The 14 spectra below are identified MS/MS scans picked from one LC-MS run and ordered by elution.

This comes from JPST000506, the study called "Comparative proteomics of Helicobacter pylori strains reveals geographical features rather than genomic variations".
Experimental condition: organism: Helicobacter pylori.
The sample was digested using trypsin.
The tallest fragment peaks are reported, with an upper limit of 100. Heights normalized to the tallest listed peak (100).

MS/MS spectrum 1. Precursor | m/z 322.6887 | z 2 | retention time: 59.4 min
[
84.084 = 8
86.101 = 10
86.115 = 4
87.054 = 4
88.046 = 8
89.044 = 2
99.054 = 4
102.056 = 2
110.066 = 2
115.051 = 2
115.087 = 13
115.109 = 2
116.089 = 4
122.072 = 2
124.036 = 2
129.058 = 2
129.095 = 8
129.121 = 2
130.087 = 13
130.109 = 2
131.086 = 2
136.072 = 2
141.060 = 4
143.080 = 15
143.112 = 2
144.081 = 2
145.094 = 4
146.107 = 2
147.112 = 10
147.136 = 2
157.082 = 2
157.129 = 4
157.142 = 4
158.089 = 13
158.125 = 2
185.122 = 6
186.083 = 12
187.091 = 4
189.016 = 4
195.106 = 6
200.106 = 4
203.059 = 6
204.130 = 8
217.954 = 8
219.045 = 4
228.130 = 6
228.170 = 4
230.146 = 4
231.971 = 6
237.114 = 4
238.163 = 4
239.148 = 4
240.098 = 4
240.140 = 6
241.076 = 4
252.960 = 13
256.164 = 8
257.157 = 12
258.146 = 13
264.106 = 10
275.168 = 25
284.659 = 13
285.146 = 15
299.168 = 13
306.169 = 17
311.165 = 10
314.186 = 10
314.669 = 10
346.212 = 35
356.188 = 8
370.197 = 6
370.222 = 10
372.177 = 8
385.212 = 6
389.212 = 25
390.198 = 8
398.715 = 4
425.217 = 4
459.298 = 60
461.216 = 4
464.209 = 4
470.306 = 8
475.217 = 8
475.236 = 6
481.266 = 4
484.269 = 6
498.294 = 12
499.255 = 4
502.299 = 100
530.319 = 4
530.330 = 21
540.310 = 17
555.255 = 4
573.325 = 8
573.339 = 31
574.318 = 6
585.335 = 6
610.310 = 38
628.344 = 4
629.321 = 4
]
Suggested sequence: AAINAGK
Match probability: 99%
Close rivals: nothing close
Monoisotopic mass: 643.3653 Da
Matched intensity: 37%
Peak annotations:
147.112  y1
204.130  y2
275.168  y3
389.212  y4
195.106  y4(2+)
502.299  y5
573.339  y6
143.080  b2
256.164  b3
370.197  b4
130.087  y1-NH3
257.157  y3-H2O
258.146  y3-NH3
372.177  y4-NH3
238.163  b3-H2O
115.087  a2
228.170  a3
314.186  parent-NH3(2+)
299.168  internal AIN
356.188  internal INAG
87.054  immonium N
144.081  b2 isotope

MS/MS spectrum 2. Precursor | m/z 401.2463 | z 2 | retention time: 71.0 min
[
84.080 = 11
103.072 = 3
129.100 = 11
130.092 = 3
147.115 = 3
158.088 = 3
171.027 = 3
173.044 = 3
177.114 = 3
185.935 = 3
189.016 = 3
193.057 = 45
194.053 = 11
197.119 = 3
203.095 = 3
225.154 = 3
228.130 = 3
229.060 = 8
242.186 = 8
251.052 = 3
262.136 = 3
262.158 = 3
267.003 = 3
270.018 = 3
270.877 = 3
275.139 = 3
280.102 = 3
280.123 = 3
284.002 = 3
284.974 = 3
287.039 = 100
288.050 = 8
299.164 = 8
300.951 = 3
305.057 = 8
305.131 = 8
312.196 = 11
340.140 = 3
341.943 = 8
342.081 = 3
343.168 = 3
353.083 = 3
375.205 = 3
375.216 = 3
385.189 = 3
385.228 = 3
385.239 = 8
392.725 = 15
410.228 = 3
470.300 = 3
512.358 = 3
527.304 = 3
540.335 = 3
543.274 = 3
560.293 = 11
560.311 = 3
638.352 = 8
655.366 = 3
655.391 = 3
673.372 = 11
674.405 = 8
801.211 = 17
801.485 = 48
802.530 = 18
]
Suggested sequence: KLNAIDK
Match probability: 85%
Close rivals: KINALDK (confidence 5%)
The I/L forms fit the peaks equally well.
Monoisotopic mass: 800.4756 Da
Matched intensity: 18%
Peak annotations for the leading candidate:
147.115  y1
262.136  y2
375.216  y3
560.311  y5
673.372  y6
242.186  b2
540.335  b5
655.366  b6
129.100  y1-H2O
543.274  y5-NH3
225.154  b2-NH3
410.228  b4-NH3
262.158  b5-NH3(2+)
638.352  b6-NH3
392.725  parent-NH3(2+)
84.080  immonium K-NH3

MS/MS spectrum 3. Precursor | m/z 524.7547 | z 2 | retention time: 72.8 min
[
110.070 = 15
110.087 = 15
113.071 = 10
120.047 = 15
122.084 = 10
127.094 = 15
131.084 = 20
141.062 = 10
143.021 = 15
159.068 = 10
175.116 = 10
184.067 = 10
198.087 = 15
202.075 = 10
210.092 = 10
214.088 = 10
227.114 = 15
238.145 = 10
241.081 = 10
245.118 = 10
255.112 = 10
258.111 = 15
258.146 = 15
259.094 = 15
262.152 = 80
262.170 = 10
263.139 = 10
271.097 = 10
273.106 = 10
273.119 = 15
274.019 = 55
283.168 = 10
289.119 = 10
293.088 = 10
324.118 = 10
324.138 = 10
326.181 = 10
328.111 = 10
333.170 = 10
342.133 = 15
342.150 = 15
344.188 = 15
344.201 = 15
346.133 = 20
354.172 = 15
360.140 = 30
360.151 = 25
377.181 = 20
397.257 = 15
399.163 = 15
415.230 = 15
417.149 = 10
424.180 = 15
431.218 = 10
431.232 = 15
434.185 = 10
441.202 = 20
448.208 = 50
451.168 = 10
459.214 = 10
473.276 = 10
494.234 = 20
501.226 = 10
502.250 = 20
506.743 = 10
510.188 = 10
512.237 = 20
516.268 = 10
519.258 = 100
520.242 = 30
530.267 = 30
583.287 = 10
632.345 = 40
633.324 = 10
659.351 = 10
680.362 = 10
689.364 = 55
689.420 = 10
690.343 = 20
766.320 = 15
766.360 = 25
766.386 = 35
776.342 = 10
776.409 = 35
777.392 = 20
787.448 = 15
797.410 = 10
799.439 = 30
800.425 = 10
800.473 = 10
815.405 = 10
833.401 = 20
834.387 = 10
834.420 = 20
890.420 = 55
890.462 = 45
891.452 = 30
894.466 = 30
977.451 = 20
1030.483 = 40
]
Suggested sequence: ASGGSGIAADSR
Match probability: 99%
Close rivals: nothing close
Monoisotopic mass: 1047.4945 Da
Matched intensity: 40%
Peak annotations:
175.116  y1
262.152  y2
377.181  y3
448.208  y4
519.258  y5
632.345  y6
689.364  y7
776.409  y8
833.401  y9
890.420  y10
977.451  y11
273.119  b4
360.151  b5
530.267  b7
245.118  y2-NH3
501.226  y5-H2O
815.405  y9-H2O
141.062  b2-H2O
198.087  b3-H2O
255.112  b4-H2O
342.133  b5-H2O
399.163  b6-H2O
512.237  b7-H2O
583.287  b8-H2O
131.084  a2
258.111  internal AAD
258.146  internal SGI
289.119  internal SGGS

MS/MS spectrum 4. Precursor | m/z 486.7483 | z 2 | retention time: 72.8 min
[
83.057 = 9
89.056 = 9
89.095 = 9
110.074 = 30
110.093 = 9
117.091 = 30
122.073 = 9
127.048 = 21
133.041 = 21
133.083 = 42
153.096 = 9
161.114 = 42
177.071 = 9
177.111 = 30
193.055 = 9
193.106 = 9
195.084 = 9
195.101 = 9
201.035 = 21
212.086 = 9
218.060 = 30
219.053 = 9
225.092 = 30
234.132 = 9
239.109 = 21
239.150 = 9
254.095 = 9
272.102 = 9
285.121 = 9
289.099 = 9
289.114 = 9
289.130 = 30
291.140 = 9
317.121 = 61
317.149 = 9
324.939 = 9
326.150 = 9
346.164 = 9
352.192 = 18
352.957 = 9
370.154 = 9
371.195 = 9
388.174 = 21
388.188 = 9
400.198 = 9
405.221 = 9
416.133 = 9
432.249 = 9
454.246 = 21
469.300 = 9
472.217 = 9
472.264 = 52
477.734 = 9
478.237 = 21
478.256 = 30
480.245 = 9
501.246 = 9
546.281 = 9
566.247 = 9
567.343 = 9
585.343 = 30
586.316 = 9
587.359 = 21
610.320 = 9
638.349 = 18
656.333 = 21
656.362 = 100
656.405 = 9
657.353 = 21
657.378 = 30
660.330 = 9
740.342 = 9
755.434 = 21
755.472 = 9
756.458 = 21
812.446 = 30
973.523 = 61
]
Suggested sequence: C[Carbamidomethyl]GVAITHSK
Match probability: 99%
Close rivals: nothing close
Monoisotopic mass: 971.4859 Da
Matched intensity: 40%
Peak annotations:
371.195  y3
472.264  y4
585.343  y5
656.362  y6
755.434  y7
812.446  y8
218.060  b2
317.121  b3
388.174  b4
501.246  b5
454.246  y4-H2O
567.343  y5-H2O
638.349  y6-H2O
370.154  b4-H2O
133.041  a1
289.130  a3
477.734  parent-H2O(2+)
478.237  parent-NH3(2+)
352.192  internal ITH
110.074  immonium H

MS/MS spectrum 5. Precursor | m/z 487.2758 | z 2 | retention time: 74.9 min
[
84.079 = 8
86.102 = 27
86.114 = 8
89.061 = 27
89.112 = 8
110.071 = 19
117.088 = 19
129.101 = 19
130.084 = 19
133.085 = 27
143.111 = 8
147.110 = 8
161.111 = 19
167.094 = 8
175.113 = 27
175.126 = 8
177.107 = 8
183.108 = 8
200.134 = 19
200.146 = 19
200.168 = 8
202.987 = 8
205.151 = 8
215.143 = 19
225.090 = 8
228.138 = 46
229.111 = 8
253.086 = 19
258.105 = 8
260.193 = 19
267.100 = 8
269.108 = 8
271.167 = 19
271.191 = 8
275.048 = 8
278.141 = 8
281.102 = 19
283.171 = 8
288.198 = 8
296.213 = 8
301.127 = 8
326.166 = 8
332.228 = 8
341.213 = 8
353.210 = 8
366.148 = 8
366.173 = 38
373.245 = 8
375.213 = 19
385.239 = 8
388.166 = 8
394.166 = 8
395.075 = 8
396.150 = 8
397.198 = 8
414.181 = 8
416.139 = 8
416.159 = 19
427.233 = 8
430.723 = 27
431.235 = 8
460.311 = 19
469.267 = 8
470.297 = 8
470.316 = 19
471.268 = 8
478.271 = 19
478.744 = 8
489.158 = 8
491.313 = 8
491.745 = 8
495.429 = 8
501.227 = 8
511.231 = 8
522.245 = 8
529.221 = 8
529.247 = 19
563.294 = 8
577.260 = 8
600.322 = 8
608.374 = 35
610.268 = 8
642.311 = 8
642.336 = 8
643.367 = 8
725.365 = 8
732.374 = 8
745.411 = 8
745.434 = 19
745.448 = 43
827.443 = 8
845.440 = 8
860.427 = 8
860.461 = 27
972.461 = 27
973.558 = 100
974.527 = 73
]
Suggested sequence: IDHYLGKK
Match probability: 99%
Close rivals: nothing close
Monoisotopic mass: 972.5393 Da
Matched intensity: 28%
Peak annotations:
147.110  y1
332.228  y3
608.374  y5
745.434  y6
860.461  y7
430.723  y7(2+)
229.111  b2
366.173  b3
529.247  b4
642.336  b5
827.443  b7
129.101  y1-H2O
130.084  y1-NH3
511.231  b4-H2O
478.271  parent-H2O(2+)
973.558  parent
84.079  immonium K-NH3
110.071  immonium H

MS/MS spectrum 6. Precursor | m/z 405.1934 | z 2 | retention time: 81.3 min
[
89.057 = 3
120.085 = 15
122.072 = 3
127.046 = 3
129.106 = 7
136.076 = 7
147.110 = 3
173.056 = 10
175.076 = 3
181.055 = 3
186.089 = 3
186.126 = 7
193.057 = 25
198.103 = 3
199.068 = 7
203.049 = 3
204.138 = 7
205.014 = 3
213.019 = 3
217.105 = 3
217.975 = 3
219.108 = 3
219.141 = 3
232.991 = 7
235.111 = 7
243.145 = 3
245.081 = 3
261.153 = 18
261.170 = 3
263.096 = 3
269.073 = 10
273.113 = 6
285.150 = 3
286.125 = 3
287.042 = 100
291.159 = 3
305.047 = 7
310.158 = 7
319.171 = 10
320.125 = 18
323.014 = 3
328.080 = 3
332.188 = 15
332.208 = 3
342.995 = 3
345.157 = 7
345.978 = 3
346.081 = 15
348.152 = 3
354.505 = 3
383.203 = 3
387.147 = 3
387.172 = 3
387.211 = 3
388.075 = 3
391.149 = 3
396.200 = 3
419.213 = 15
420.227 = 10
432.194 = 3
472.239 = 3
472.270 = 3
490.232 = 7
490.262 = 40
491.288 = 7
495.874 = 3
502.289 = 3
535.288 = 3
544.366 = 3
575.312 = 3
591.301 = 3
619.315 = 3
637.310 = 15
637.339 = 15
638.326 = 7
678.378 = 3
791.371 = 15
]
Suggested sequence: GDFASAGGK
Match probability: 99%
Close rivals: nothing close
Monoisotopic mass: 808.3715 Da
Matched intensity: 31%
Peak annotations:
147.110  y1
204.138  y2
261.153  y3
332.188  y4
419.213  y5
490.262  y6
637.339  y7
319.171  y7(2+)
173.056  b2
320.125  b3
391.149  b4
186.126  y2-H2O
243.145  y3-H2O
472.239  y6-H2O
619.315  y7-H2O
310.158  y7-H2O(2+)
396.200  parent-H2O(2+)
186.089  internal AGG

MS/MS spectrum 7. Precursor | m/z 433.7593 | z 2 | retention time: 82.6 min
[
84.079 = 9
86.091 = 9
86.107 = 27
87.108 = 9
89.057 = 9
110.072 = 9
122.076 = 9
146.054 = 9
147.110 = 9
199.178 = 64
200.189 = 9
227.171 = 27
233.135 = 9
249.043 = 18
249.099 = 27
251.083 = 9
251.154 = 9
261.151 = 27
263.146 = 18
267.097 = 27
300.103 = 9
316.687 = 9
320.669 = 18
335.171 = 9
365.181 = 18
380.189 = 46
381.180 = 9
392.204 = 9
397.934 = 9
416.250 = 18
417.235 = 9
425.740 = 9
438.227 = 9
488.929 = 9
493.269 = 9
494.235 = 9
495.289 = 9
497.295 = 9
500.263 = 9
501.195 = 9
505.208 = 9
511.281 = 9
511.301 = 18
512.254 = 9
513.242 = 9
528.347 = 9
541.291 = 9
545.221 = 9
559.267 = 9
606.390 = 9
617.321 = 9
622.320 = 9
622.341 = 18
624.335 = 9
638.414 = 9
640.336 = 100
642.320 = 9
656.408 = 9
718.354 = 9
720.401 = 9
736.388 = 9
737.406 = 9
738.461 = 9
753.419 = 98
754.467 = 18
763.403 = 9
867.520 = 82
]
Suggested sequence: IIEHINK
Match probability: 99%
Close rivals: nothing close
Monoisotopic mass: 865.5022 Da
Matched intensity: 45%
Peak annotations:
147.110  y1
261.151  y2
511.301  y4
640.336  y5
320.669  y5(2+)
753.419  y6
227.171  b2
493.269  b4
720.401  b6
622.341  y5-H2O
736.388  y6-NH3
199.178  a2
365.181  internal HIN
380.189  internal IEH
494.235  internal EHIN
84.079  immonium K-NH3
110.072  immonium H

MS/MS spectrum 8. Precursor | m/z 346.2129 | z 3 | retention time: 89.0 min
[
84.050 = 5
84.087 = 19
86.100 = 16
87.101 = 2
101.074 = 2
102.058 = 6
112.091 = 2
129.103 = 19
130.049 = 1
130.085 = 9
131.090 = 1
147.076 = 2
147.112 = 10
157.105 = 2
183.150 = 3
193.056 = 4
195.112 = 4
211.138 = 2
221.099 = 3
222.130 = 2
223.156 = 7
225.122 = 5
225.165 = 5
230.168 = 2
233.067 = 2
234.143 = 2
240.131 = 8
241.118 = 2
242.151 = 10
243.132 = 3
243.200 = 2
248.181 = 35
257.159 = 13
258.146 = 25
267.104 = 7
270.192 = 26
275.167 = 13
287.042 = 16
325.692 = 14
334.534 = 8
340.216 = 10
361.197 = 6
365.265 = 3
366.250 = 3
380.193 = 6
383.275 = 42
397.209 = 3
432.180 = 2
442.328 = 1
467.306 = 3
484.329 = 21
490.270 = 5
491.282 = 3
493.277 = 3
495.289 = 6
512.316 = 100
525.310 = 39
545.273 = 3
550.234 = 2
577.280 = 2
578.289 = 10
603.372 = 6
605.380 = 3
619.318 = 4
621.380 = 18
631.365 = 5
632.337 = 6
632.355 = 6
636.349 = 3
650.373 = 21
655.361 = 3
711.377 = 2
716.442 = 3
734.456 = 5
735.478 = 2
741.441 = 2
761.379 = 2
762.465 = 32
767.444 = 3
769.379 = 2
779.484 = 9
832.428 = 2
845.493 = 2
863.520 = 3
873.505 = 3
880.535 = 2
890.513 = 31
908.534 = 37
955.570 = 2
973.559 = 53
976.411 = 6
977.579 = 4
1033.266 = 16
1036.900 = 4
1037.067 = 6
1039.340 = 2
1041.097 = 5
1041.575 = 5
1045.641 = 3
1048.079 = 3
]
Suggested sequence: RILEHIQK
Match probability: 99%
Close rivals: nothing close
Monoisotopic mass: 1035.6189 Da
Matched intensity: 50%
Peak annotations:
147.112  y1
275.167  y2
525.310  y4
767.444  y6
880.535  y7
270.192  b2
383.275  b3
512.316  b4
762.465  b6
890.513  b7
129.103  y1-H2O
130.085  y1-NH3
257.159  y2-H2O
258.146  y2-NH3
636.349  y5-H2O
365.265  b3-H2O
366.250  b3-NH3
495.289  b4-NH3
631.365  b5-H2O
632.355  b5-NH3
873.505  b7-NH3
484.329  a4
734.456  a6
340.216  parent-H2O(3+)
225.122  internal LE-H2O
242.151  internal IQ
243.132  internal LE
267.104  internal EH
380.193  internal LEH
493.277  internal ILEH
131.090  y1-NH3 isotope

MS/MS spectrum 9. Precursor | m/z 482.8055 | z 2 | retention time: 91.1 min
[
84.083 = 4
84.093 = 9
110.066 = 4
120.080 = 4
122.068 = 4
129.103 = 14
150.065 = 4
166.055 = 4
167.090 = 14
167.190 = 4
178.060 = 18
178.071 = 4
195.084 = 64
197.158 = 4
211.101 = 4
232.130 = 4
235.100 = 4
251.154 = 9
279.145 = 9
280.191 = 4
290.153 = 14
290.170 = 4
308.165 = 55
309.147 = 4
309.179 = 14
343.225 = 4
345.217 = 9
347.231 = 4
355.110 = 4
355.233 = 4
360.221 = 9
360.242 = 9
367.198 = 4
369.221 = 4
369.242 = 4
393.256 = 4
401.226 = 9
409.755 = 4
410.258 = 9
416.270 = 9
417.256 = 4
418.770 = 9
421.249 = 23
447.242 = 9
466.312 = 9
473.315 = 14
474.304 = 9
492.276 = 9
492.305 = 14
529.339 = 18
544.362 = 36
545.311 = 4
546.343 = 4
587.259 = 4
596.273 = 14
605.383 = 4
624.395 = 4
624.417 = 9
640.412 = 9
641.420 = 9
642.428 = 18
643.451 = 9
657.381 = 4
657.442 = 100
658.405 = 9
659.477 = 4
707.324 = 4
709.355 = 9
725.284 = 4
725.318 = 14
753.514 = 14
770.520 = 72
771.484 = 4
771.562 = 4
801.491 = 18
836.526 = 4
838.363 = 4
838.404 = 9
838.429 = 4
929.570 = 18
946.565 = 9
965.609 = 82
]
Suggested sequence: GHIIAIGRK
Match probability: 99%
Close rivals: nothing close
Monoisotopic mass: 963.5978 Da
Matched intensity: 51%
Peak annotations:
360.242  y3
473.315  y4
544.362  y5
657.442  y6
770.520  y7
195.084  b2
308.165  b3
421.249  b4
492.305  b5
605.383  b6
409.755  b8(2+)
129.103  y1-H2O
640.412  y6-NH3
753.514  y7-NH3
290.153  b3-H2O
801.491  b8-NH3
401.226  b8-NH3(2+)
167.090  a2
393.256  a4
474.304  parent-NH3(2+)
251.154  internal HI
355.233  internal IAIG
84.083  immonium K-NH3

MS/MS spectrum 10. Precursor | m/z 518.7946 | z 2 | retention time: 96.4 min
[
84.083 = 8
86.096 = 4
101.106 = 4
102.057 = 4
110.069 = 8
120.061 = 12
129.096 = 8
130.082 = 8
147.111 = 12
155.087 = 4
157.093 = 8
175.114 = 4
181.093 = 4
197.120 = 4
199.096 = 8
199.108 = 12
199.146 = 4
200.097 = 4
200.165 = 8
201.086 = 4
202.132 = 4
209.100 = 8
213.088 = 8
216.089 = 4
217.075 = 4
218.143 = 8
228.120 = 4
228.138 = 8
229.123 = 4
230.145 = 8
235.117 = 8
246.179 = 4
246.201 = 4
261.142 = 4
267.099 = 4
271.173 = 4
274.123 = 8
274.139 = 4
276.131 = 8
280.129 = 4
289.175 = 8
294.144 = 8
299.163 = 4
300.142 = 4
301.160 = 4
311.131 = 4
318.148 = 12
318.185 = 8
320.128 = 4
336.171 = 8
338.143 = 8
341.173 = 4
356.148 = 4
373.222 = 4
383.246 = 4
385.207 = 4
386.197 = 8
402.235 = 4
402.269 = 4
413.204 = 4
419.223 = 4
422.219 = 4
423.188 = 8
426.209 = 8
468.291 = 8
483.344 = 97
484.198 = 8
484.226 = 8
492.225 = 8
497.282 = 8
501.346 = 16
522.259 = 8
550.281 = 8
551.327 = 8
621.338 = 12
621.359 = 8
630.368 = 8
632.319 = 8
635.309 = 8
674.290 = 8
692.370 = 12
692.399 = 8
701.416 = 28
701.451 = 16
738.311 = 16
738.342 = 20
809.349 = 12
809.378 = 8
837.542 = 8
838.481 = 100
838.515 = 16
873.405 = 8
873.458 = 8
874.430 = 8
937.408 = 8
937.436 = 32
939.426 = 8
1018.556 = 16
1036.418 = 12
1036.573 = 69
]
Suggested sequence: TPHAEVLAAK
Match probability: 99%
Close rivals: nothing close
Monoisotopic mass: 1035.5713 Da
Matched intensity: 33%
Peak annotations:
147.111  y1
218.143  y2
402.269  y4
501.346  y5
630.368  y6
701.416  y7
838.481  y8
199.108  b2
336.171  b3
635.309  b6
130.082  y1-NH3
271.173  y3-H2O
181.093  b2-H2O
318.148  b3-H2O
1036.573  parent
320.128  internal HAE-H2O
338.143  internal HAE
84.083  immonium K-NH3
86.096  immonium L/I
101.106  immonium K
102.057  immonium E
110.069  immonium H
Probably co-isolated: VGAASEVEM[Oxidation]K (2+, m/z 518.75): b2 157.093, b3 228.138, y2 294.144, b5 386.197, y3 423.188, y4 522.259, y7 809.378, y9 937.436

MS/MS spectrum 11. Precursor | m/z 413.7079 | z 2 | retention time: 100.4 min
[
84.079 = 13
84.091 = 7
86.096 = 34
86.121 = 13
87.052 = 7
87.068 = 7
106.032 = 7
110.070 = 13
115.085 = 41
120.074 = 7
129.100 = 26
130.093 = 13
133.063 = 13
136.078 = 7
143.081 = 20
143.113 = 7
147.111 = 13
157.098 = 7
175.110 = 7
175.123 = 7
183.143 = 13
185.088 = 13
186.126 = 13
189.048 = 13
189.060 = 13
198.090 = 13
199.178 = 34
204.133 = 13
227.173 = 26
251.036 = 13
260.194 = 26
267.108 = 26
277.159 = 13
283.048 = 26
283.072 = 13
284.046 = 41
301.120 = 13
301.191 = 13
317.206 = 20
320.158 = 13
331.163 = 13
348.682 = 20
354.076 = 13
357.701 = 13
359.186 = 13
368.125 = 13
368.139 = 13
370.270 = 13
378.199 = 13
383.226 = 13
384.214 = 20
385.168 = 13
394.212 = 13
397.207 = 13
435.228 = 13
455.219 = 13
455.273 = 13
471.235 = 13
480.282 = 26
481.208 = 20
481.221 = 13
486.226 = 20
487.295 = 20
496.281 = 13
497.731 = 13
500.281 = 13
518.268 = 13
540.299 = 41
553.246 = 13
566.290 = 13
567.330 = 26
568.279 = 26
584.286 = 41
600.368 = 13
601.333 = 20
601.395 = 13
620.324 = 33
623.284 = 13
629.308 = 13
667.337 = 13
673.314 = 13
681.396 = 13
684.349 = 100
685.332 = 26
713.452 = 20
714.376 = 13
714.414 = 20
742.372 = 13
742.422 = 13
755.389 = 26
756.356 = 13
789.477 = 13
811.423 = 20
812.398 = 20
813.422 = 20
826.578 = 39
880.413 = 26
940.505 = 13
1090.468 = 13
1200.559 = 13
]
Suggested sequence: AAGM[Oxidation]YLGK
Match probability: 99%
Close rivals: nothing close
Monoisotopic mass: 825.4055 Da
Matched intensity: 22%
Peak annotations:
147.111  y1
204.133  y2
317.206  y3
480.282  y4
684.349  y6
755.389  y7
378.199  y7(2+)
143.081  b2
623.284  b6
129.100  y1-H2O
186.126  y2-H2O
667.337  y6-NH3
115.085  a2
84.079  immonium K-NH3
86.096  immonium L/I
136.078  immonium Y

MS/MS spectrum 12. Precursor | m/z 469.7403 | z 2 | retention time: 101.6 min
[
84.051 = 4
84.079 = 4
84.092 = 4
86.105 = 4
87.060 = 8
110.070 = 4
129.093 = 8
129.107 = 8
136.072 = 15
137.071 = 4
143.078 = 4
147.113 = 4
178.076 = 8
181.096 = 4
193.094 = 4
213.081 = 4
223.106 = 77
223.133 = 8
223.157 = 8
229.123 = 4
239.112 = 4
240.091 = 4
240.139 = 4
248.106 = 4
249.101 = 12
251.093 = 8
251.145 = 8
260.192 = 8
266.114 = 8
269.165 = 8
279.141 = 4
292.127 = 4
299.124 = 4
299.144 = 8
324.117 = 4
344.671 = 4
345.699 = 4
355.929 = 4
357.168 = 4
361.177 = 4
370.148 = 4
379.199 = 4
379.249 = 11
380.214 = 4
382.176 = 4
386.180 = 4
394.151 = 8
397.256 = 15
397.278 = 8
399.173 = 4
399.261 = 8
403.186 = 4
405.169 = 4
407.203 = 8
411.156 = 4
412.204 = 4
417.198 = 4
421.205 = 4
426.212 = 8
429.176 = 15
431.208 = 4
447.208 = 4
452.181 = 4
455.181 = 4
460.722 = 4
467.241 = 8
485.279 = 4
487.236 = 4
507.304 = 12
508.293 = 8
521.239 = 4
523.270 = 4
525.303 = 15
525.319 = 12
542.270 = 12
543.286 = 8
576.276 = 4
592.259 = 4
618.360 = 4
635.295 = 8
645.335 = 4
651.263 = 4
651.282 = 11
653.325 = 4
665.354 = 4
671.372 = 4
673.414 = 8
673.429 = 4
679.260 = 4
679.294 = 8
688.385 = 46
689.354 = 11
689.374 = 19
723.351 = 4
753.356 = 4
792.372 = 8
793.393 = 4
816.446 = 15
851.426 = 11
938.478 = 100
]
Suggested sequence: SYYQHLK
Match probability: 99%
Close rivals: nothing close
Monoisotopic mass: 937.4658 Da
Matched intensity: 47%
Peak annotations:
147.113  y1
260.192  y2
397.256  y3
525.319  y4
688.385  y5
851.426  y6
426.212  y6(2+)
251.093  b2
679.294  b5
792.372  b6
379.249  y3-H2O
380.214  y3-NH3
507.304  y4-H2O
508.293  y4-NH3
671.372  y5-NH3
223.106  a2
386.180  a3
651.282  a5
460.722  parent-H2O(2+)
938.478  parent
542.270  internal YQHL
592.259  internal YYQH
84.079  immonium K-NH3
110.070  immonium H

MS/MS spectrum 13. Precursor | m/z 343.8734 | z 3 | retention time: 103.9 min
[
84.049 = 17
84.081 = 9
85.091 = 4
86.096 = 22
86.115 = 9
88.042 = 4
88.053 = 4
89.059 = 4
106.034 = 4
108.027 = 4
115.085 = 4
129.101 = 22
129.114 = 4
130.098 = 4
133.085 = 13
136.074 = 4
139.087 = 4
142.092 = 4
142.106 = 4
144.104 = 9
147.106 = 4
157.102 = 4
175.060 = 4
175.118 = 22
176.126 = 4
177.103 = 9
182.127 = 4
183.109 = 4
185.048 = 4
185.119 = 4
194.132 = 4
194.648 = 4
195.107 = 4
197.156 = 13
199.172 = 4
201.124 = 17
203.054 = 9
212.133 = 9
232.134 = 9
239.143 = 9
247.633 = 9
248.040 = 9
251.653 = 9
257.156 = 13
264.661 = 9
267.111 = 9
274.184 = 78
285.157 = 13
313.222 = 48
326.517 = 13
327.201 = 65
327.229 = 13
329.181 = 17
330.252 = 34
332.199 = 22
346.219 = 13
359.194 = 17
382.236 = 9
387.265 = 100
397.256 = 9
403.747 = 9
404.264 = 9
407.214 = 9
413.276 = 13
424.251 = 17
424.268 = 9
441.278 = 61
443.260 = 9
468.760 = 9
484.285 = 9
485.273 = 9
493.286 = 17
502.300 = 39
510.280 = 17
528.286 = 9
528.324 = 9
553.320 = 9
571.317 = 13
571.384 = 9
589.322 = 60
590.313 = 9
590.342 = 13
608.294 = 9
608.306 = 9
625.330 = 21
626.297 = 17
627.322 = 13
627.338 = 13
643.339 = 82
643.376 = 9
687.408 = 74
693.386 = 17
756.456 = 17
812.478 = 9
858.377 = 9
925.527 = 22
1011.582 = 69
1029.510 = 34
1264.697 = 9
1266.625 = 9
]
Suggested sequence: KAIQSDIVR
Match probability: 99%
Close rivals: nothing close
Monoisotopic mass: 1028.5978 Da
Matched intensity: 46%
Peak annotations:
175.118  y1
274.184  y2
387.265  y3
194.132  y3(2+)
502.300  y4
251.653  y4(2+)
589.322  y5
359.194  y6(2+)
313.222  b3
441.278  b4
528.324  b5
264.661  b5(2+)
643.339  b6
257.156  y2-NH3
484.285  y4-H2O
485.273  y4-NH3
571.317  y5-H2O
812.478  y7-H2O
407.214  y7-NH3(2+)
182.127  b2-H2O
183.109  b2-NH3
424.251  b4-NH3
212.133  b4-H2O(2+)
510.280  b5-H2O
625.330  b6-H2O
626.297  b6-NH3
329.181  internal IQS
84.081  immonium K-NH3
86.096  immonium L/I
129.114  immonium R

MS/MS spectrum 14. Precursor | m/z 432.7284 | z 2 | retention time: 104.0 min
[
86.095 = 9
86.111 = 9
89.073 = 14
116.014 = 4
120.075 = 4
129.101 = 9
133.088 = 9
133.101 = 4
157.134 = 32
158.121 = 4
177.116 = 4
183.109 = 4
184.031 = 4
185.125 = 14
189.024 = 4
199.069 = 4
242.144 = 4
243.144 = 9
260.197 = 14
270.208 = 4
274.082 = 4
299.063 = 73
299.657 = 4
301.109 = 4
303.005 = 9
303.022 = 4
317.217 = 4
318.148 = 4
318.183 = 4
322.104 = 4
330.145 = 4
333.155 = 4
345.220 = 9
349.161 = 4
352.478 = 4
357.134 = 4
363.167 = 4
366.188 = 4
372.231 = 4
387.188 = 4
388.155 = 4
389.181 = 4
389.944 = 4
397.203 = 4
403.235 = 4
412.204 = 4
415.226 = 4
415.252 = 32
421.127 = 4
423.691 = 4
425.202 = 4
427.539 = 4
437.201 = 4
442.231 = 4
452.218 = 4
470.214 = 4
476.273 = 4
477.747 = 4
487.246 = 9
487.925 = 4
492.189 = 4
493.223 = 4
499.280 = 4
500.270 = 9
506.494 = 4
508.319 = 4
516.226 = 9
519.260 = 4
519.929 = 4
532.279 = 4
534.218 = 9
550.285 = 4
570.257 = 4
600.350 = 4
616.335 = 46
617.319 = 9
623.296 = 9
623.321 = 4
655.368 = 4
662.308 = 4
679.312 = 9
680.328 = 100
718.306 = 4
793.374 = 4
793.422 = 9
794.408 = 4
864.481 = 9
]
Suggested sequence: AIGM[Oxidation]SELK
Match probability: 99%
Close rivals: nothing close
Monoisotopic mass: 863.4423 Da
Matched intensity: 30%
Peak annotations:
260.197  y2
476.273  y4
623.296  y5
680.328  y6
793.422  y7
397.203  y7(2+)
185.125  b2
242.144  b3
389.181  b4
129.101  y1-H2O
662.308  y6-H2O
157.134  a2
318.148  internal IGM[Oxidation]
86.095  immonium L/I